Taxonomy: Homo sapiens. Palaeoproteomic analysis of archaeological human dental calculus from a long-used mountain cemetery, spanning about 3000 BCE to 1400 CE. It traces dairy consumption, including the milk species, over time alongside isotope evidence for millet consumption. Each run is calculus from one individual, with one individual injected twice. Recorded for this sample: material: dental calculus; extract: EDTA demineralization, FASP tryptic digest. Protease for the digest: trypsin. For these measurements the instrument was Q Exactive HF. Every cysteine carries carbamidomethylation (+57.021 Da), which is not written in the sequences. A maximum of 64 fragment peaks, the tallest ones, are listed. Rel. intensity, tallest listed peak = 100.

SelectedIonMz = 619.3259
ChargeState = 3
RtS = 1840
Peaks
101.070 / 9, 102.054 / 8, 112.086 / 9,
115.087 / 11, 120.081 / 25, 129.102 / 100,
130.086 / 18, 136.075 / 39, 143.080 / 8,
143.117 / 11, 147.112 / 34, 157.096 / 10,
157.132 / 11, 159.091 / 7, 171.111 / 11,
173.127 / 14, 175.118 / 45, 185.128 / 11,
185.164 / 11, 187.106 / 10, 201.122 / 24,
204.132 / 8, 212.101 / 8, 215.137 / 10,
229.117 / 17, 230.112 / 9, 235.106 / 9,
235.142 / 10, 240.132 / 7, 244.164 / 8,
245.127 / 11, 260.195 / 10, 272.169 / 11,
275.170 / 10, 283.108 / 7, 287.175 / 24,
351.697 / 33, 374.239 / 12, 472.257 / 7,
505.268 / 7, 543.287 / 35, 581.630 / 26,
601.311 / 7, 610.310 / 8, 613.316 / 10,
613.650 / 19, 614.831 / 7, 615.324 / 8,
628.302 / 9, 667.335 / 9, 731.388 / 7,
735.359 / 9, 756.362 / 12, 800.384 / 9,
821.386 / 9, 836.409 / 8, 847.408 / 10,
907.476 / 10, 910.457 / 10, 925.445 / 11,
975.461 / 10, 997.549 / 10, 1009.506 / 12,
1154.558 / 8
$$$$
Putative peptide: LN(deam)RQN(deam)QIAVDEIRER
P(correct): 45%
Runners-up: LN(deam)RQ(deam)NQIAVDEIRER (prob. 25%); something unlisted (prob. 30%)
Precursor neutral mass: 1854.956 Da
Assignments under the best match: 101.070 = imm Q | 102.054 = imm E | 112.086 = imm R-17 | 175.118 = y1 | 201.122 = a2 | 229.117 = b2 | 287.175 = y4^2+ | 351.697 = y5^2+ | 543.287 = y13^3+ | 581.630 = y14^3+ | 613.316 = p-18^3+ | 613.650 = p-17^3+ | 614.831 = y10^2+ | 628.302 = b5 | 756.362 = b6 | 800.384 = y6-17 | 1154.558 = b10